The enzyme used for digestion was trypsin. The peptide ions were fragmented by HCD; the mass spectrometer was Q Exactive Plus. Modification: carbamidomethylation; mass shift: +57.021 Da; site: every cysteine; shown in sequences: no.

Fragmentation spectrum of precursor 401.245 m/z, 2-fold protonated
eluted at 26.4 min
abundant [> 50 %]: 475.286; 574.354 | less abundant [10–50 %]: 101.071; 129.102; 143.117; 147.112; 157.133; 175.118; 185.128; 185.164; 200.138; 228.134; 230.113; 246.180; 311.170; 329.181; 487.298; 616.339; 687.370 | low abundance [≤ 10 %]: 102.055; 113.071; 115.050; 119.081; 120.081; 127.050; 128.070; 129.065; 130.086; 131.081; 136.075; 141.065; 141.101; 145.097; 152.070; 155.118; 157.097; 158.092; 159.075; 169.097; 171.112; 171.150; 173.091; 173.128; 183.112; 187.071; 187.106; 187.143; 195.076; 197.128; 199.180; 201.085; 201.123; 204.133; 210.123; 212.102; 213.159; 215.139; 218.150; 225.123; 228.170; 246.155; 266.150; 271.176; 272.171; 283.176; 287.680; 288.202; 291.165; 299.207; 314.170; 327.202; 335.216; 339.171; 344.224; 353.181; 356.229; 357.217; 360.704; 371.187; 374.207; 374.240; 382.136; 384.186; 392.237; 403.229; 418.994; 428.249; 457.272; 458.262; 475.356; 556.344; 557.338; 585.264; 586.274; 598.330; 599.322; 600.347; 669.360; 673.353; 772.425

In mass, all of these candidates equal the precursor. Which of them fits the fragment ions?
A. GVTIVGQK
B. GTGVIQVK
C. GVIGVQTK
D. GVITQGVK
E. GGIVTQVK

E fits best. Matched fragment ions of the b and y series: 2 for A, 5 for B, 4 for C, 3 for D and 11 for E.

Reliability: secure, 99%
Peaks accounted for:
ion	m/z
y1	147.112
y2	246.180
y3	374.240
y4	475.286
y5	574.354
y5++	287.680
y6++	344.224
b2	115.050
b3	228.134
b4	327.202
b5	428.249
y1-H2O	129.102
y1-NH3	130.086
y2-H2O	228.170
y3-H2O	356.229
y4-H2O	457.272
y4-NH3	458.262
y5-H2O	556.344
y6-H2O++	335.216
b3-H2O	210.123
a3	200.138
a4	299.207
parent-H2O++	392.237
int. GI-CO	143.117
int. GI	171.112
int. VT-CO	173.128
int. VT-H2O	183.112
int. IV-CO	185.164
int. VT	201.123
int. TQ-H2O	212.102
int. IV	213.159
int. TQ	230.113
int. VTQ-H2O	311.170
int. VTQ	329.181
Q immonium	101.071